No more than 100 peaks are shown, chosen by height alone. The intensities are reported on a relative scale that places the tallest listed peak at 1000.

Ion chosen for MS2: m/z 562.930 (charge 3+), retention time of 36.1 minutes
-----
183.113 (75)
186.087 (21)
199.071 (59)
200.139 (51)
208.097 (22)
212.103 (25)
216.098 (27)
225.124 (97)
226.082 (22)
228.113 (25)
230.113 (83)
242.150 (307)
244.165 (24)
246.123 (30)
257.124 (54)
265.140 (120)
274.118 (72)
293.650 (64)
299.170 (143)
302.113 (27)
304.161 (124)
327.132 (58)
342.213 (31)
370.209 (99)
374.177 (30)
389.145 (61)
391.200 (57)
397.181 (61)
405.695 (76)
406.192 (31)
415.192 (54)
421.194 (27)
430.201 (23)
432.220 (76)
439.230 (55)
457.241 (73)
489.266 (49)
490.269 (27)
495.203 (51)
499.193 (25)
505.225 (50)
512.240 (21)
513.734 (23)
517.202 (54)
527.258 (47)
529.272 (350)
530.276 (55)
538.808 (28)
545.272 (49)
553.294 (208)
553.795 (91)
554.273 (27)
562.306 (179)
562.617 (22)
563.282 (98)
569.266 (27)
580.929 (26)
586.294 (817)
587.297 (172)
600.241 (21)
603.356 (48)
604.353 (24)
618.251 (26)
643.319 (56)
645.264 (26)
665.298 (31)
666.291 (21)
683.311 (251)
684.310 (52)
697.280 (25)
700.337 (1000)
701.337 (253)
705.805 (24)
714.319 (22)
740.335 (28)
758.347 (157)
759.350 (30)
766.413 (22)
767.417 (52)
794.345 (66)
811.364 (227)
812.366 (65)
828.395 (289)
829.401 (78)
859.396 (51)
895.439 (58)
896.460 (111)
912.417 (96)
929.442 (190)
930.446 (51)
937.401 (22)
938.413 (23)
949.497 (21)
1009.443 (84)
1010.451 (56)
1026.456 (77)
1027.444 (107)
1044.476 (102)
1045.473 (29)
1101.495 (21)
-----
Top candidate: LQGASWDTQNGPQER, 99%
Mods: none
Elemental formula: C70H107N23O26
Matched intensity: 74%
Bond coverage: 12 of 14
Precursor neutral mass: 1685.768 Da
Residues whose order the peaks leave open: L1-Q2, E14-R15
Annotation: internal QG at 186.087 | internal TQ-H2O at 212.103 | internal GAS at 216.098 | b2-NH3 at 225.124 | internal TQ at 230.113 | b2 at 242.150 | internal SW-CO at 246.123 | internal QGA at 257.124 | y4²⁺ at 265.140 | internal SW at 274.118 | y5²⁺ at 293.650 | b3 at 299.170 | internal WD at 302.113 | y2 at 304.161 | a4 at 342.213 | b4 at 370.209 | internal SWD at 389.145 | internal QNGP at 397.181 | y7-H2O²⁺ at 405.695 | y3-NH3 at 415.192 | y3 at 432.220 | b5-H2O at 439.230 | b5 at 457.241 | y4-NH3 at 512.240 | y9-H2O²⁺ at 513.734 | y4 at 529.272 | y4 13C at 530.276 | y5-NH3 at 569.266 | y5 at 586.294 | y5 13C at 587.297 | b6 at 643.319 | y6-NH3 at 683.311 | y6-NH3 13C at 684.310 | y6 at 700.337 | y6 13C at 701.337 | y13-H2O²⁺ at 714.319 | b7-H2O at 740.335 | b7 at 758.347 | b7 13C at 759.350 | y7-NH3 at 811.364 | y7-NH3 13C at 812.366 | y7 at 828.395 | y7 13C at 829.401 | b8 at 859.396 | y8-NH3 at 912.417 | y8 at 929.442 | y8 13C at 930.446 | y9-H2O at 1026.456 | y9-NH3 at 1027.444 | y9 at 1044.476 | y9 13C at 1045.473 | b10 at 1101.495

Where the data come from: This one is from Homo sapiens. Recorded for this sample: material: exosomes (extracellular vesicles) from AML blasts; clinical group: acute myeloid leukemia; method: LC-MS/MS, Q Exactive. Digestion: trypsin. Note that fragmentation was by HCD.